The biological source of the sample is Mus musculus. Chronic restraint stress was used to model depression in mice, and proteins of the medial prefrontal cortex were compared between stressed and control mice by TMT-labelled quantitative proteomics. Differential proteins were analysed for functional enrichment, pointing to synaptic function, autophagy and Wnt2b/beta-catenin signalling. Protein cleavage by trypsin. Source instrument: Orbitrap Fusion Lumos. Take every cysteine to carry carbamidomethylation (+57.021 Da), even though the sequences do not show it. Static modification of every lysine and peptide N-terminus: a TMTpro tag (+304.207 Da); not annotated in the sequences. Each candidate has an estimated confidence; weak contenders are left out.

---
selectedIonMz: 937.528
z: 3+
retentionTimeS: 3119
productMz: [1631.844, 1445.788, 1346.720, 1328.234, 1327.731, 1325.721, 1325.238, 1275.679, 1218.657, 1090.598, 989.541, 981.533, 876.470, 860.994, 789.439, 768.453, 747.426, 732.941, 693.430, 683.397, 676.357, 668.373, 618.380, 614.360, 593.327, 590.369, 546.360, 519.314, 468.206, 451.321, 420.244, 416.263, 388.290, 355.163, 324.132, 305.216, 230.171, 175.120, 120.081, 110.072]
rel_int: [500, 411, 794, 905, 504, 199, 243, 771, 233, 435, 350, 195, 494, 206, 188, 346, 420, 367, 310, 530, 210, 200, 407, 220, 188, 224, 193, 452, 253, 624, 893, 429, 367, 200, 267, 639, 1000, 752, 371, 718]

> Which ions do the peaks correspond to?
420.244 -> b1; 1346.720 -> y12; 1275.679 -> y11; 175.120 -> y1; 305.216 -> whole tag; 683.397 -> b7(2+); 1631.844 -> y15; 876.470 -> y7; 519.314 -> b2; 1090.598 -> y9; 416.263 -> y3; 747.426 -> b4; 1445.788 -> y13; 618.380 -> b3; 732.941 -> b8(2+); 989.541 -> y8; 768.453 -> b9(2+); 1218.657 -> y10; 590.369 -> b5(2+); 676.357 -> y5; 860.994 -> b11(2+); 789.439 -> y6

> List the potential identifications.
#1 DVVEKGEVAGQTLSLMEQLR, probability 99%

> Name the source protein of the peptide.
Glutamine--tRNA ligase (Qars1, Q8BML9), residues 206 to 225.

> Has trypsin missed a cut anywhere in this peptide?
It contains 1, located after K5.

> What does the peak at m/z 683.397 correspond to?
The ion observed at m/z 683.397 is b7(2+). It represents the first 7 residues (DVVEKGE), charge 2+.